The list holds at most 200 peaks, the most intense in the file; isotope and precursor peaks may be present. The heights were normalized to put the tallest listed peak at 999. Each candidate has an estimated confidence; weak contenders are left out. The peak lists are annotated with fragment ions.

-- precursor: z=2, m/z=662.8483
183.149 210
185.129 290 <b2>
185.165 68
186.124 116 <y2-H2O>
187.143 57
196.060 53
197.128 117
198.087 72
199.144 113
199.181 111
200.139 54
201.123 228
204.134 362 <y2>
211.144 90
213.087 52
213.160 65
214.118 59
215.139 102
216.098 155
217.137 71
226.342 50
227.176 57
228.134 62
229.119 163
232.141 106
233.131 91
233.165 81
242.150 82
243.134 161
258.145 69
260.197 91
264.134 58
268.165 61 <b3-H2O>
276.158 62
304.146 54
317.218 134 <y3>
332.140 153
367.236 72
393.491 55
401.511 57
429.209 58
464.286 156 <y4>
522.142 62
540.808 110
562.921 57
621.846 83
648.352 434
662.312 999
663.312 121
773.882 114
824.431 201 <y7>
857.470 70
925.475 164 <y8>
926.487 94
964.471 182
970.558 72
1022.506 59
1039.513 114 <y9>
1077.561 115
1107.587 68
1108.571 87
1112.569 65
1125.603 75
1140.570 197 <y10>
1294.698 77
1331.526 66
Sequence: ALTNTGTW(+15.99)FIGK (more likely than not, 70%)
Neutral mass: 1323.682 Da

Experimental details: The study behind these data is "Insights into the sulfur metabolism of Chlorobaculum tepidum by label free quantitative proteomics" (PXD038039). Sample species: Chlorobaculum tepidum TLS. The sample: material: extracellular sulfur globules; time: 40 hours post incubation. Protein cleavage by trypsin. The peptide ions were fragmented by HCD.